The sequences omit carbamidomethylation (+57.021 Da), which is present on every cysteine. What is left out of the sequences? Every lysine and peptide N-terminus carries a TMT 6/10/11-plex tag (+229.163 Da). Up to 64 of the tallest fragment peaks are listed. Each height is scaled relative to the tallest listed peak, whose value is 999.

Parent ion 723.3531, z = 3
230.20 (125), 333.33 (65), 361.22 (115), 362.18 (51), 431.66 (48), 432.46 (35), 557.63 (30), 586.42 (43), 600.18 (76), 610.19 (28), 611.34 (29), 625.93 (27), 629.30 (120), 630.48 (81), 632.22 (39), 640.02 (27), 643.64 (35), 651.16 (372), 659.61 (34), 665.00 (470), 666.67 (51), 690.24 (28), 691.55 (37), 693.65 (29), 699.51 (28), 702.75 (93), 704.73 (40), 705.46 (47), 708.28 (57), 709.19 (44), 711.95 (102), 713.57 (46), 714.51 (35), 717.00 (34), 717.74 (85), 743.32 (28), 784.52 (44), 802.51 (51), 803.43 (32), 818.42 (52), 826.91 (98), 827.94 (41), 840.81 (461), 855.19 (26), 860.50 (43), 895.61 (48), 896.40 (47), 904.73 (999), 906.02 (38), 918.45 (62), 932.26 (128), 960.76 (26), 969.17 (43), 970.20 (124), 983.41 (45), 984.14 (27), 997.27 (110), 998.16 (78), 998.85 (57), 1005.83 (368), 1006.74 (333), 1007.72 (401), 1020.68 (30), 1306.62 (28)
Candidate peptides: unassigned
Measured neutral mass: 2167.037 Da

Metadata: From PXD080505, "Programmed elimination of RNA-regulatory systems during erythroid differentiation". The study covers Homo sapiens and Mus musculus. Conditions of this sample: material: sorted blood reticulocytes; method: TMT multiplexed, SPS-MS3 with FAIMS; fraction: BPRP fraction 09. Digest: trypsin. How were the ions fragmented? By CID. Fragment tolerance: 0.5 m/z.